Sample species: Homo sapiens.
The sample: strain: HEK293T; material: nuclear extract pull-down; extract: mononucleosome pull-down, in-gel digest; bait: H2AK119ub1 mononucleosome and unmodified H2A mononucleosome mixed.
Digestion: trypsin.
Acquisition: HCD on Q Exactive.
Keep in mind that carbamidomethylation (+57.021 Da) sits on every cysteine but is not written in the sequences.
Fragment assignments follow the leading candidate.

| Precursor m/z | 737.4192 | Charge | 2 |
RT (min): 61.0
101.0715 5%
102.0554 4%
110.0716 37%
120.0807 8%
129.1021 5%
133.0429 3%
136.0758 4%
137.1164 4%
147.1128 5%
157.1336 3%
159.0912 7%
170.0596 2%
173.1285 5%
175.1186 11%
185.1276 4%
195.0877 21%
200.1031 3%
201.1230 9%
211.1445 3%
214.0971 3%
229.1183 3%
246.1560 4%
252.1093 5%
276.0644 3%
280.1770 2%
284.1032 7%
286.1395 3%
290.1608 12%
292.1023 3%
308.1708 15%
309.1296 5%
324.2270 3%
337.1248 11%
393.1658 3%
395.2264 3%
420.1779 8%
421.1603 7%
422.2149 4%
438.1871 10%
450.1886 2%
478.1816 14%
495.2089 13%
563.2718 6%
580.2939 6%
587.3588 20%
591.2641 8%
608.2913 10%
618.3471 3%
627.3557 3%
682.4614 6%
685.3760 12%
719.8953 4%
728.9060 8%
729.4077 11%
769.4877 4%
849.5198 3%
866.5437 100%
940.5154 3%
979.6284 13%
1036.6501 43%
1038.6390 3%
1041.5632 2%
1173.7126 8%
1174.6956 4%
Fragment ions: y1 +R 175.1186 | y2 +A 246.1560 | y6 682.4614 | y7 +S 769.4877 | y8 +P 866.5437 | y9 +L 979.6284 | y10 +G 1036.6501 | y11 +H 1173.7126 | y11²⁺ 587.3588 | b3 +WNH 438.1871 | b4 +G 495.2089 | b5 +L 608.2913 | y8-NH3 849.5198 | b2-NH3 284.1032 | b3-H2O 420.1779 | b3-NH3 421.1603 | b4-NH3 478.1816 | b5-NH3 591.2641 | a5 580.2939 | precursor-NH3²⁺ 728.9060 | internal LA-CO 157.1336 | internal LA 185.1276 | internal HG 195.0877 | internal LP 211.1445 | internal NH 252.1093 | internal HGL 308.1708 | internal NHG 309.1296 | internal PLL 324.2270 | internal LPSP 395.2264 | internal NHGL 422.2149 | H immonium 110.0716 | W immonium 159.0912 | precursor-NH3²⁺+i 729.4077
Rank 1: WNHGLPSPLLLAR 99%
Modifications: none; Chemical formula: C69H108N20O16; Mass error: -0.9 ppm; Explained intensity: 75%; Bond coverage: 8 of 12; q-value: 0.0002; Organism: Homo sapiens; Measured neutral mass: 1472.824 Da